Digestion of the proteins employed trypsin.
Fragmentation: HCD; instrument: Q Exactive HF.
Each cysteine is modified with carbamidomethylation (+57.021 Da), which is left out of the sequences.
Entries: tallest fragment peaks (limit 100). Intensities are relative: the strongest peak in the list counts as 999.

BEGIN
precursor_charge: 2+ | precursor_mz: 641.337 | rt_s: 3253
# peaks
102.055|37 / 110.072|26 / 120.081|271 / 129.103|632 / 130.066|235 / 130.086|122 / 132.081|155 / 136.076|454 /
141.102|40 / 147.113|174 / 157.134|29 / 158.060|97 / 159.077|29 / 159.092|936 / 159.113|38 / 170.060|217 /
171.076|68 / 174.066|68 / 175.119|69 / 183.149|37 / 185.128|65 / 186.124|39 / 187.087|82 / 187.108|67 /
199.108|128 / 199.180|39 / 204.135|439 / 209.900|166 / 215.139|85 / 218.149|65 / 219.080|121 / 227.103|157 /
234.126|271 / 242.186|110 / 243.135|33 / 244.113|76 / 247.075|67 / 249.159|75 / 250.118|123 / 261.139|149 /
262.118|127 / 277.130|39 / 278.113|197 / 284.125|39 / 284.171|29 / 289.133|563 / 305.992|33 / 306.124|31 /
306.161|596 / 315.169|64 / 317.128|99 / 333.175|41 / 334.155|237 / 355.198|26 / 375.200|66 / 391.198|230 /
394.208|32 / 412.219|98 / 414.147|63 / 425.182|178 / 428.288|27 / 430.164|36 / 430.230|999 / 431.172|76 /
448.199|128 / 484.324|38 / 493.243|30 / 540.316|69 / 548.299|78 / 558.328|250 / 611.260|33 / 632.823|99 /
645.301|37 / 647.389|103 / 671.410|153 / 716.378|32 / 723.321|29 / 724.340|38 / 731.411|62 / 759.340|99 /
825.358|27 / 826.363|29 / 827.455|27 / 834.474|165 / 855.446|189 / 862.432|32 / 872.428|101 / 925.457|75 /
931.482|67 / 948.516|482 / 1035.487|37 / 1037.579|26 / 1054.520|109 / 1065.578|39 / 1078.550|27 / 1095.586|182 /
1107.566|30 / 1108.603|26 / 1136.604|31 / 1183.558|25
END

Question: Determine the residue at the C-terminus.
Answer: The residue is lysine (K).

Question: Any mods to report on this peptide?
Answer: No modifications to list.

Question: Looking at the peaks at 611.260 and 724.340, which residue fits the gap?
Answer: The separation is 113.080, consistent with leucine or isoleucine (L/I) at residue mass 113.084.

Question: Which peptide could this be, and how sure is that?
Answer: WFNYLKPEGK (confident, 99%)

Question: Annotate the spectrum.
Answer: 430.230: y(4); 159.092: imm W; 129.103: y(1)-H2O; 306.161: a(2); 948.516: y(8); 136.076: imm Y; 204.135: y(2); 120.081: imm F; 234.126: internal-FN-CO; 558.328: y(5); 334.155: b(2); 391.198: internal-NYL; 278.113: internal-NY; 1095.586: y(9); 425.182: internal-FNY; 147.113: y(1); 834.474: y(7); 227.103: internal-PE; 671.410: y(6); 199.108: internal-PE-CO; 448.199: b(3); 262.118: internal-FN; 250.118: internal-NY-CO; 130.086: y(1)-NH3; 242.186: internal-LK; 632.823: precursor-NH3^2+; 412.219: y(4)-H2O; 548.299: y(9)^2+; 431.172: b(3)-NH3; 540.316: y(5)-H2O; 931.482: b(7)-H2O; 187.108: y(2)-NH3; 315.169: y(3)-H2O; 333.175: y(3); 284.125: internal-PEG; 186.124: y(2)-H2O; 724.340: b(5); 102.055: imm E; 611.260: b(4); 355.198: internal-KPE
Probably mixed in: DMYLNSYYGR, 2+, precursor 641.28. Ions: 175.119: y(1); 247.075: b(2); 645.301: y(5); 759.340: y(6); 872.428: y(7); 1035.487: y(8)